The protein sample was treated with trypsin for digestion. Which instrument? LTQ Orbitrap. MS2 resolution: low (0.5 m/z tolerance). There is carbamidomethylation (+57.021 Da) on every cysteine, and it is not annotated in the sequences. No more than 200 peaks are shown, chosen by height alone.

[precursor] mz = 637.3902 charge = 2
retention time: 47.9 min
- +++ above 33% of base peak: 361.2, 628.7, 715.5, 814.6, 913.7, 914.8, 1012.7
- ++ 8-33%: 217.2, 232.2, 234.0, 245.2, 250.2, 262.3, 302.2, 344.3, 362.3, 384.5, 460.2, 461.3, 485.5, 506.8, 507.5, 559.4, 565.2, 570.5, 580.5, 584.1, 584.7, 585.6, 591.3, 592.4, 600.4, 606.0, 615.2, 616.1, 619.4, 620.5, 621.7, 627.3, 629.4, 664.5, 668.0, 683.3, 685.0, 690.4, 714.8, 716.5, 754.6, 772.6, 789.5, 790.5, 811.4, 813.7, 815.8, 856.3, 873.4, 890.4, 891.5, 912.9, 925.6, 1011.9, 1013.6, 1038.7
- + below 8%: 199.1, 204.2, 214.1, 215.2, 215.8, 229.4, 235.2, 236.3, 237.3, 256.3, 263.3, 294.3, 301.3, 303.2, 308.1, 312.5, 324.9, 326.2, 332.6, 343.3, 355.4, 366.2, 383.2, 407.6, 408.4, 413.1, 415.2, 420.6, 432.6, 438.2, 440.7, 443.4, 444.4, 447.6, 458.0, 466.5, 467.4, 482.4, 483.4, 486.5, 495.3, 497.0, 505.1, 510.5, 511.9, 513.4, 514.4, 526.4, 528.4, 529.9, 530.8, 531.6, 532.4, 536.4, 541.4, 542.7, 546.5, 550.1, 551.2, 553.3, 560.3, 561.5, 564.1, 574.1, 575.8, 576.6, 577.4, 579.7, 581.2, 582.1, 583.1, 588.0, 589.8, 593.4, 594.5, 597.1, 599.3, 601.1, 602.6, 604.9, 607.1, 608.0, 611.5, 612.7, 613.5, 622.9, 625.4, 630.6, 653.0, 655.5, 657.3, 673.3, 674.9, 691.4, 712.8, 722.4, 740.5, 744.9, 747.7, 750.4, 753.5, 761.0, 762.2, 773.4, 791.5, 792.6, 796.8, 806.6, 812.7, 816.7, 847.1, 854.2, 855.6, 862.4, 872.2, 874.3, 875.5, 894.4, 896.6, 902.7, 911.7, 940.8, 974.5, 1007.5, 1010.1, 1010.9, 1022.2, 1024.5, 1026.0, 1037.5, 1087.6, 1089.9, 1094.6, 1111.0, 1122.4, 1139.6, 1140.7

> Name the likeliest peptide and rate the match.
NFVVVMVTK(+6.02)PK(+6.02)
Conf.: 0.99

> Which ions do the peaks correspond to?
232.2 [y2-H2O]; 234.0 [a2]; 245.2 [b2-NH3]; 250.2 [y2]; 262.3 [b2]; 344.3 [b3-NH3]; 361.2 [b3]; 362.3 [b3 13C]; 384.5 [y3]; 460.2 [b4]; 485.5 [y4]; 486.5 [y4 13C]; 506.8 [y9^2+]; 559.4 [b5]; 560.3 [b5 13C]; 580.5 [y10^2+]; 628.7 [p-H2O^2+]; 690.4 [b6]; 691.4 [b6 13C]; 715.5 [y6]; 716.5 [y6 13C]; 789.5 [b7]; 790.5 [b7 13C]; 814.6 [y7]; 815.8 [y7 13C]; 873.4 [b8-NH3]; 874.3 [b8-NH3 13C]; 890.4 [b8]; 891.5 [b8 13C]; 913.7 [y8]; 914.8 [y8 13C]; 1012.7 [y9]; 1013.6 [y9 13C]

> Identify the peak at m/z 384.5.
m/z: 384.5 | Ion: y3 | Description: the last 3 residues (KPK), charge 1+

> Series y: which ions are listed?
y2, y3, y4, y6, y7, y8, y9 and y10.